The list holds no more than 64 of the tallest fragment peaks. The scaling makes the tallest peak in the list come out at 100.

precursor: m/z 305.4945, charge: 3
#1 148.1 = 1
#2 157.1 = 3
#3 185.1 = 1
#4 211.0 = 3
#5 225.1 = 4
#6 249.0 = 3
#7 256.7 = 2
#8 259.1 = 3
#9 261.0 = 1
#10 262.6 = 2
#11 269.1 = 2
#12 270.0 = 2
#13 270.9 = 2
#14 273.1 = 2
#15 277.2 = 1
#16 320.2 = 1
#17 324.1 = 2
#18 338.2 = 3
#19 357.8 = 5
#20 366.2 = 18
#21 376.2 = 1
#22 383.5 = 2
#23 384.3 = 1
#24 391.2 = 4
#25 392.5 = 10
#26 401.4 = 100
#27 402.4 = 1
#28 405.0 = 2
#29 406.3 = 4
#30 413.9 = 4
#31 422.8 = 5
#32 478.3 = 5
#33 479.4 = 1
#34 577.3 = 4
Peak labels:
391.2 → y3 +SRE
478.3 → y4 +S
577.3 → y5 +V
357.8 → y6(2+) +H
401.4 → y7(2+) +S
338.2 → b3 +LSH
392.5 → y7-H2O(2+)
479.4 → y4 M+1
Sequence: LSHVSSRE (0.99)
Modified residues: none
Calculated monoisotopic mass: 913.4617 Da
Intensity explained: 64%
Measured neutral mass: 913.462 Da
Order not shown by the fragments: S6-E8

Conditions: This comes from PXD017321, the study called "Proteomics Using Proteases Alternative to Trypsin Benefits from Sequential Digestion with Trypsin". The material is from Schizosaccharomyces pombe OY26. Instrument: LTQ Orbitrap Elite; fragmentation: CID. Fragments were measured at unit resolution, so match them within 0.5 m/z.